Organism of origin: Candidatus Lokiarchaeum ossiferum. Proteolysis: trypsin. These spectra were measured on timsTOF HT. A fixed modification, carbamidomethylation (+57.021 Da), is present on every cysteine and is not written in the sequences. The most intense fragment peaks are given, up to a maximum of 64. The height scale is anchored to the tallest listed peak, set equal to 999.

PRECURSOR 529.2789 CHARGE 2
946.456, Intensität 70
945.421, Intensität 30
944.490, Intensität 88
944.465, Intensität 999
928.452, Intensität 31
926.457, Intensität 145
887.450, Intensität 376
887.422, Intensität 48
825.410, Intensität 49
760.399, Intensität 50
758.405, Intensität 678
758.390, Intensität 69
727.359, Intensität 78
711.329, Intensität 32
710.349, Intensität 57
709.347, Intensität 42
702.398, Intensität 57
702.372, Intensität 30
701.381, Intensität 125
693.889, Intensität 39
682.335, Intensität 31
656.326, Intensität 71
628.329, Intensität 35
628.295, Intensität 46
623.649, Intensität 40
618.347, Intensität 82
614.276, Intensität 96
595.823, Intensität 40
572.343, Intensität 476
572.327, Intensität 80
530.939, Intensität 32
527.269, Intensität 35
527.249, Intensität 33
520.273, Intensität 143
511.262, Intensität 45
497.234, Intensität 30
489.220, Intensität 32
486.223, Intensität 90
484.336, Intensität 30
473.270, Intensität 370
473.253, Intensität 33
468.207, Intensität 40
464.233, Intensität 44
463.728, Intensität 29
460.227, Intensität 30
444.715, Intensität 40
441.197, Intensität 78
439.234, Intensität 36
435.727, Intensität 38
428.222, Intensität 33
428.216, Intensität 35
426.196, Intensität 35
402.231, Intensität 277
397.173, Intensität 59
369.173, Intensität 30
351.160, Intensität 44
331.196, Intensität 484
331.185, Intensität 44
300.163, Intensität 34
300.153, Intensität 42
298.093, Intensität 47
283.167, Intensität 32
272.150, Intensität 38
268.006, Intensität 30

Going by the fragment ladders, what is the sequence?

The precursor at m/z 529.2789, charge 2+, has a neutral mass of 1056.543 Da.

y ladder, starting at 19.018 for water plus a proton, read from the C-terminus:
y 331.196: +312.178 = a stretch of undetermined residues
y 402.231: +71.035 = A
y 473.270: +71.039 = A
y 572.343: +99.073 = V
y 701.381: +129.038 = E
y 758.405: +57.024 = G
y 887.450: +129.045 = E
y 944.465: +57.015 = G
MH+ exceeds the last y ion by 113.09, corresponding to L/I

b series, read from the N-terminus, beginning at a proton (1.007):
b 300.153: +299.146 = a gap that could be L/I + W
b 486.223: +186.070 = a gap that could be W, or A + D, or E + G
b 656.326: +170.103 = a gap that could be A + V, or G + L/I
b 727.359: +71.033 = A
From the last b ion up to MH+ less water: 312.18 = a stretch of undetermined residues

What the steps support is LGEGEVAA[312.178]; they leave the rest open. L stands for leucine or isoleucine, which have the same mass.

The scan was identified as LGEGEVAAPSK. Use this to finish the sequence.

PSK weighs 312.180, for the gap of 312.178.
Its calculated mass is 1056.545 Da, and the precursor gives 1056.543.

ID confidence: high
Assigned peaks: 300.153 b_3, 331.196 y_3, 402.231 y_4, 463.728 y_10-H2O²⁺, 464.233 y_10-NH3²⁺, 468.207 b_5-H2O, 473.270 y_5, 486.223 b_5, 520.273 p-H2O²⁺, 572.343 y_6, 628.329 a_7, 656.326 b_7, 701.381 y_7, 709.347 b_8-H2O, 727.359 b_8, 758.405 y_8, 887.450 y_9, 926.457 y_10-H2O, 944.465 y_10